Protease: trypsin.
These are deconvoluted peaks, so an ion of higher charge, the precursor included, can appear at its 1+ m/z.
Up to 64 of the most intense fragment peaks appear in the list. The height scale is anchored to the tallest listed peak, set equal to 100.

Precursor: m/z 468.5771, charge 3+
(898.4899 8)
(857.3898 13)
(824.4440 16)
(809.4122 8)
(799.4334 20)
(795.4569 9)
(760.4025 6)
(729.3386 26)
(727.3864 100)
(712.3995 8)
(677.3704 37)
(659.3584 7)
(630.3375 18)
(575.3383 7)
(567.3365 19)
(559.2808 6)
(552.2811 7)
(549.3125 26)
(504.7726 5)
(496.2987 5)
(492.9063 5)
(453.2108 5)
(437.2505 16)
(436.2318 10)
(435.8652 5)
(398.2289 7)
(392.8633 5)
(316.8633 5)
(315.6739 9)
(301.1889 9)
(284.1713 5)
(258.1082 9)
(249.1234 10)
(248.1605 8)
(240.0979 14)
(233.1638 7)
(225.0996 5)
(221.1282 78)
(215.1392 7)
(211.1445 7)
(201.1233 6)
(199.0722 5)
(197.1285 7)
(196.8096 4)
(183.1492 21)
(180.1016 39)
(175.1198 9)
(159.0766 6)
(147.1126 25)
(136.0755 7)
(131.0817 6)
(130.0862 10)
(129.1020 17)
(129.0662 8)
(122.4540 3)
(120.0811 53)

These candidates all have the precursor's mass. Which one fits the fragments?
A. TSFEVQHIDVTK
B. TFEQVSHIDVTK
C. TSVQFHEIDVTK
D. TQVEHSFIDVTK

Answer: B
Matching b and y ions: 4 for A, 6 for B, 3 for C and 3 for D.

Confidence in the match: almost certain
Assigned peaks: 221.1282 a2+; 120.0811 F immonium; 147.1126 y1+; 799.4334 y7+; 129.1020 y1-H2O+; 437.2505 int(VSHI); 249.1234 b2+; 130.0862 y1-NH3+; 248.1605 y2+; 712.3995 y6+; 575.3383 y5+; 453.2108 int(SHID); 504.7726 y9-H2O++